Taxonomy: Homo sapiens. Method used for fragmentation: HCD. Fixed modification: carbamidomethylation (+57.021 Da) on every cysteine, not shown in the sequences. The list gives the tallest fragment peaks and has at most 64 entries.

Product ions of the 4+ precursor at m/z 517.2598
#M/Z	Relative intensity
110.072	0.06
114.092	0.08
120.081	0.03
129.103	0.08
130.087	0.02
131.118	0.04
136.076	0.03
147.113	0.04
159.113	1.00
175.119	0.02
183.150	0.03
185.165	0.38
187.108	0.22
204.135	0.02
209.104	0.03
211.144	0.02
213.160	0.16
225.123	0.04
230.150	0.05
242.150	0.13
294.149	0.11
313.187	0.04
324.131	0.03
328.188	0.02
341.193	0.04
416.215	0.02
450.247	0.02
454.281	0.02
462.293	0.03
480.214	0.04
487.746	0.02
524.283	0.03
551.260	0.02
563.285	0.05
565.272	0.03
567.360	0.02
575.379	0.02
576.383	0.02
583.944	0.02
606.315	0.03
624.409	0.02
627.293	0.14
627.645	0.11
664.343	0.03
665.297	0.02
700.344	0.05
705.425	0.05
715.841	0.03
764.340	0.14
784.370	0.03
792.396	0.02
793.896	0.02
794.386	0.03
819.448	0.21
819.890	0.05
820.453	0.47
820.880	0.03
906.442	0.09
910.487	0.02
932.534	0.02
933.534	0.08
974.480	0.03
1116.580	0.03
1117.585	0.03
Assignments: y1+ +K 147.113, y2+ +M(+15.99) 294.149, y4+ +GE 480.214, y6+ +HF 764.340, y8+ +PL 974.480, y8++ 487.746, y12++ 715.841, y13++ +H 784.370, y14++ +A 819.890, b2+ +SV 187.108, y1-H2O+ 129.103, y1-NH3+ 130.087, y2-CH4SO+ 230.150, y4-CH4SO+ 416.215, y5-CH4SO+ 563.285, y6-CH4SO+ 700.344, a2+ 159.113, int(IQA) 313.187, int(AHD) 324.131, int(IQAH) 450.247, immonium H 110.072, immonium F 120.081
Call: SVIQAHDVQNPLHFGEM(+15.99)K (0.99)
Modified residues: oxidation on M17
Molecular formula: C90H140N26O28S
Monoisotopic mass: 2065.0051 Da
Precursor error: +2.4 ppm
Explained intensity: 44%
Backbone bonds with an ion: 9 of 17
Organism: Homo sapiens
Precursor neutral mass: 2065.010 Da
Order not fixed by the main ion series: S1-V2, I3-Q4, D7-N10, P11-L12, H13-F14, G15-E16